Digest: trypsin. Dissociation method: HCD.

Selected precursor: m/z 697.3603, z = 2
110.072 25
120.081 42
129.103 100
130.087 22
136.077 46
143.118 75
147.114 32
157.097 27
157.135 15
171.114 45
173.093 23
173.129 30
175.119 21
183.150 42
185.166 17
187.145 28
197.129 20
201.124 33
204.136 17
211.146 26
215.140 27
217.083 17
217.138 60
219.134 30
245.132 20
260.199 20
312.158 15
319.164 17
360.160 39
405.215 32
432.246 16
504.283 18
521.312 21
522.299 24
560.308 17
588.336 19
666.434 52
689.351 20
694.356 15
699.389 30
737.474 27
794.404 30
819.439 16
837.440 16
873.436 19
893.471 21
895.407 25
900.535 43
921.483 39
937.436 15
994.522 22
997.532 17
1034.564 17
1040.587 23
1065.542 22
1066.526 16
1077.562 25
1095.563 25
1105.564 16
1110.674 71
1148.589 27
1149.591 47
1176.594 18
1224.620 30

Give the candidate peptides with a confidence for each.
MLDINLFREDK [firm]

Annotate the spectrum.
[(129.10, "y1-H2O"), (217.14, "a2"), (1149.59, "y9"), (120.08, "immonium F"), (921.48, "y7"), (360.16, "b3"), (147.11, "y1"), (130.09, "y1-NH3"), (245.13, "b2"), (1034.56, "y8"), (694.36, "y5")]